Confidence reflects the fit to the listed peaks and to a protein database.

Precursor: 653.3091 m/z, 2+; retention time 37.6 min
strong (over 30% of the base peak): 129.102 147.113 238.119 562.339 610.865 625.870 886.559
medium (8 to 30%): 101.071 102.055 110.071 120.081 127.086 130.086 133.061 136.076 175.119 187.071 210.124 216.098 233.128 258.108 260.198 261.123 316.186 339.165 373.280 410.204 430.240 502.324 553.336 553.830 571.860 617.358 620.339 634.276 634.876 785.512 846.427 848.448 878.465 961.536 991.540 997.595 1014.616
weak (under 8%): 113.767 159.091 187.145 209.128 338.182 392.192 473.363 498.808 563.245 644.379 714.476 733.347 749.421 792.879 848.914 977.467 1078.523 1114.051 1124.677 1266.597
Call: DAAAMLVAGSDER (90%)
Modified residues: none | Theoretical neutral mass: 1304.6031 Da | Matched intensity: 9% | Protein: Probable oxidoreductase (Rv1257c, Q11061) | Precursor neutral mass: 1304.604 Da | Order not shown by the fragments: D1-A2, G9-E12
Fragment assignments:
- 102.06: Imm-E
- 175.12: y1
- 187.07: b2
- 258.11: b3
- 563.25: y5
- 634.28: y6
- 733.35: y7
- 846.43: y8
- 977.47: y9

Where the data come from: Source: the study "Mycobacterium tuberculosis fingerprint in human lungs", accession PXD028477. Species in the dataset: Homo sapiens and Mycobacterium tuberculosis H37Rv. Experimental condition: material: exhaled breath condensate; extract: total protein, trypsin digest. The digestion used trypsin. Measurements were performed with Q Exactive HF-X as the instrument.